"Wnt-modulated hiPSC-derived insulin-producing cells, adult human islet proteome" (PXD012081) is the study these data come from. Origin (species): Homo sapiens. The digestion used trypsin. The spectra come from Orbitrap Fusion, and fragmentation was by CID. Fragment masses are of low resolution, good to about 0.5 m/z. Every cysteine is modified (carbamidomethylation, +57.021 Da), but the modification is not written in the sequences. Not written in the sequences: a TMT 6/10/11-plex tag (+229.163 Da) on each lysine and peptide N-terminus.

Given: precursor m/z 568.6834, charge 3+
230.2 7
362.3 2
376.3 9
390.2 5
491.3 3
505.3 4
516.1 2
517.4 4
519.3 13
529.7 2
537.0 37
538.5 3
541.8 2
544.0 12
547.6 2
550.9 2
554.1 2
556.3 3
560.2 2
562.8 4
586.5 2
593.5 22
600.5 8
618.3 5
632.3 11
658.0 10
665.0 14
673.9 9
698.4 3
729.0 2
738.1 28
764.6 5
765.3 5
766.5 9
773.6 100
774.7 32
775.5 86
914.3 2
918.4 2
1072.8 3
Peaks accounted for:
362.3 → a1
376.3 → y1
390.2 → b1
491.3 → a2
505.3 → y2
519.3 → b2
537.0 → y5^2
544.0 → b5^2
562.8 → precursor-H2O^3
593.5 → y6^2
618.3 → y3
632.3 → b3
658.0 → y7^2
665.0 → b7^2
1072.8 → y5
Hits:
#1 CELPKLEK: very high, 99%
Monoisotopic mass: 1703.0260 Da; Precursor error: +1.4 ppm; Backbone bonds with an ion: 6 of 7; Observed mass: 1703.028 Da